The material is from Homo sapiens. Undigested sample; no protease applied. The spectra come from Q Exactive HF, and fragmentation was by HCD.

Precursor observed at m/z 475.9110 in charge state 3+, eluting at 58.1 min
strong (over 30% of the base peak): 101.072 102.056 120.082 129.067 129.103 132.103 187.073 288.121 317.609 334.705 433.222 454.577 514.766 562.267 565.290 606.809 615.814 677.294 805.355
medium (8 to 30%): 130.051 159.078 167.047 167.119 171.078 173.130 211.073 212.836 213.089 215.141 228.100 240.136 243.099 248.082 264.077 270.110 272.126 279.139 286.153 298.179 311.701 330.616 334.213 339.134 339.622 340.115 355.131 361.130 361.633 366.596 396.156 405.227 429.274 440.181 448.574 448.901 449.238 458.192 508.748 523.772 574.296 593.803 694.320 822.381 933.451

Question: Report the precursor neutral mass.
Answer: (m/z − 1.00728) × 3 = 1424.711 Da.

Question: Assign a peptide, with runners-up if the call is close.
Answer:
1) REFEDQKLTM(+15.99)L (99%)

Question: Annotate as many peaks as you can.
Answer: y1+ 132.10, y2+ 279.14, b2+ 286.15, b3+ 433.22, b4+ 562.27, b5+ 677.29, b6+ 805.36, b7+ 933.45, b8++ 523.77, b9++ 574.30, y2-CH4SO+ 215.14, y4-CH4SO+ 429.27, b8-H2O++ 514.77, b9-H2O++ 565.29, a3+ 405.23, parent-CH4SO+++ 454.58, Imm-Q 101.07, Imm-E 102.06, Imm-F 120.08

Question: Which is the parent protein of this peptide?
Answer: tRNA N(3)-cytidine methyltransferase METTL6 (METTL6, Q8TCB7), residues 74 to 84.

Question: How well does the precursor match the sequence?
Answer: The calculated value is m/z 475.9063, and the resulting error is +9.9 ppm.